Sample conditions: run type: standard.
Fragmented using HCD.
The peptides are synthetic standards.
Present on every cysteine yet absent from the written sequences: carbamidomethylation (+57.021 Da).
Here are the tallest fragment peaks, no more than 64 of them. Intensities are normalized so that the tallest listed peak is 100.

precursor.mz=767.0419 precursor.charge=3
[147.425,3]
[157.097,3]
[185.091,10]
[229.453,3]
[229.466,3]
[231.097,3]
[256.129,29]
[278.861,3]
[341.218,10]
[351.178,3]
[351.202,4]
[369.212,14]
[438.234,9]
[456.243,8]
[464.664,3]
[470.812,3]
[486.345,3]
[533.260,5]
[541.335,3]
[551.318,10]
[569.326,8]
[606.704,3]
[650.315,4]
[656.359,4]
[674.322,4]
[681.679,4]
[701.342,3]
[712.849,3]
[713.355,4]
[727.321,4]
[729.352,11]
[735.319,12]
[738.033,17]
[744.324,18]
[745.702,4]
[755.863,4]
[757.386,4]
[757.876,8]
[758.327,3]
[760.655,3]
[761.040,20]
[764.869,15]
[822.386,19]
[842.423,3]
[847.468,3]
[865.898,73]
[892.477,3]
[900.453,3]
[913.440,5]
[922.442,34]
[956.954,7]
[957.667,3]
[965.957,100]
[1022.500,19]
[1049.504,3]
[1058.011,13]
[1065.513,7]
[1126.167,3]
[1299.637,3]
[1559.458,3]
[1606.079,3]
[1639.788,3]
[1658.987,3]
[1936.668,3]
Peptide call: SPALSLSDAGTPHPQLPEHGCK
Conf.: very strong
Alternatives: -
Mods: only the fixed ones; Molecular formula: C98H155N29O33S; Calculated mass: 2298.1063 Da; Share of listed intensity explained: 79%; Bond coverage: 12 of 21; Neutral mass: 2298.104 Da; Order not fixed by the main ion series: G10-T11, P12-H13, P14-L16, P17-K22
Peak assignments: 965.96: y18(2+) | 865.90: y16(2+) | 922.44: y17(2+) | 256.13: b3 | 761.04: prec-H2O(3+) | 822.39: y15(2+) | 1022.50: y19(2+) | 738.03: y21(3+) | 764.87: y14(2+) | 369.21: b4 | 1058.01: y20(2+) | 729.35: y13(2+) | 341.22: a4 | 551.32: b6-H2O | 185.09: b2 | 438.23: b5-H2O | 456.24: b5 | 569.33: b6 | 1065.51: y9 | 956.95: y18-H2O(2+) | 533.26: y9(2+) | 913.44: y17-H2O(2+) | 650.32: y11(2+) | 656.36: b7 | 351.20: b4-H2O | 755.86: y14-H2O(2+) | 727.32: y6 | 1049.50: y20-NH3(2+) | 157.10: a2 | 541.34: a6 | 842.42: b9 | 1299.64: y11